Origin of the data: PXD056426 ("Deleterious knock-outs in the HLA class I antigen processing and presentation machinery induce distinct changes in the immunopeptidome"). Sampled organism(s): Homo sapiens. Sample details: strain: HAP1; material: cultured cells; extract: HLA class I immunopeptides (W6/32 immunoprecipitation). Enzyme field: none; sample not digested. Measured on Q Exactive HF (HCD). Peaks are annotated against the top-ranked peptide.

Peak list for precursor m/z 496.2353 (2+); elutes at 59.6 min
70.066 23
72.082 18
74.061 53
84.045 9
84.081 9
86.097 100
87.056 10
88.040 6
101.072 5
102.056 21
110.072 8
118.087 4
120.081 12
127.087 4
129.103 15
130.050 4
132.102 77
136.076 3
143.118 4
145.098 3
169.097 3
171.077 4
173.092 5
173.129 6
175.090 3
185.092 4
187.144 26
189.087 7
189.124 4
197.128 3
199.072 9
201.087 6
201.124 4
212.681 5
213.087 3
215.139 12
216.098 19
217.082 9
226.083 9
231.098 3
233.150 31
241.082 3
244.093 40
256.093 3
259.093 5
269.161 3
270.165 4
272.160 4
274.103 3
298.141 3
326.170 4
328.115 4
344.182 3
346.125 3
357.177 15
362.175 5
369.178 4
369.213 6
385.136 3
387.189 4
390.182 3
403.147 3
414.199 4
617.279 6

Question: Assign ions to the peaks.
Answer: y1 = 132.102; y2 = 233.150; b2 = 244.093; b3 = 357.177; b4 = 414.199; y2-H2O = 215.139; y3-H2O = 344.182; y6-H2O = 617.279; b2-H2O = 226.083; a1 = 87.056; a2 = 216.098; internal SE-CO = 189.087; internal SE-H2O = 199.072; internal ET-H2O = 213.087; internal SE = 217.082; internal ET = 231.098; internal EE-H2O = 241.082; internal GSE-H2O = 256.093; internal EE = 259.093; internal GSE = 274.103; internal SEE-H2O = 328.115; internal SEE = 346.125; internal EIGS = 387.189; internal GSEE = 403.147; Imm-T = 74.061; Imm-E-H2O = 84.045; Imm-L/I = 86.097; Imm-E = 102.056

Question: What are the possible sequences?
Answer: NEIGSEETL 0.98

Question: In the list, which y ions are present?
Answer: y1 and y2.

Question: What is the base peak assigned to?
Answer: For m/z 86.097, the assignment is Imm-L/I: the immonium ion of leucine or isoleucine.